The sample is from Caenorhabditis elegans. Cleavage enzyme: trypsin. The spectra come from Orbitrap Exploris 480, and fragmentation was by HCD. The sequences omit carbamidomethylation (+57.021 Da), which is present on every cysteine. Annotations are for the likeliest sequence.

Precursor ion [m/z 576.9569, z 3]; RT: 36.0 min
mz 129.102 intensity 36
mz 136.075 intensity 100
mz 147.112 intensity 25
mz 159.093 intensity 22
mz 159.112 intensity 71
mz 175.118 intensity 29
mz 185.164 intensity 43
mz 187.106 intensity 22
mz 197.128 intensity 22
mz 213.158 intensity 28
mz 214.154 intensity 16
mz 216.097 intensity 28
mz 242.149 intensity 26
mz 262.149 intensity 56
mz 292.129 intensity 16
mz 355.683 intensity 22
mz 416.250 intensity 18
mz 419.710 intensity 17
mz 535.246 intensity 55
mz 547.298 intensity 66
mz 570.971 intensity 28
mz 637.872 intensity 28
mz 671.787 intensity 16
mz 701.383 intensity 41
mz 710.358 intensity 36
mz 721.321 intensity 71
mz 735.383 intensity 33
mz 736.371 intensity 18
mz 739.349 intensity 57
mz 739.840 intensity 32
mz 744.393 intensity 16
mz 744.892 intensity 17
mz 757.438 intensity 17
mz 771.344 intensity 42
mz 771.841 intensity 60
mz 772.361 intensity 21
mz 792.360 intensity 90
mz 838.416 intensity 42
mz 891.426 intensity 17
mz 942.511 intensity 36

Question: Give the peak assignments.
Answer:
- 136.075: imm. Y
- 159.093: imm. W
- 175.118: y1
- 197.128: PV internal
- 216.097: y4-NH3(2+)
- 262.149: y2
- 292.129: YQ internal
- 355.683: b7(2+)
- 419.710: b8(2+)
- 535.246: y5
- 547.298: b6
- 710.358: b7
- 721.321: y6
- 792.360: y7
- 838.416: b8
- 891.426: y8

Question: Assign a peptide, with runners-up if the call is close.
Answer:
- GHVGPVYQVAWSADSR, probability 90%

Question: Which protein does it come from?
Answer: NLE domain-containing protein (gldi-1, Q9TYV3), residues 400 to 415.

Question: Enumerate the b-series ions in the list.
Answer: b6, b7 and b8.

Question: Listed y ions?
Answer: y1, y2, y5, y6, y7 and y8.

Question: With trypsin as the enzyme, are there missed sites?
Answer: None were missed.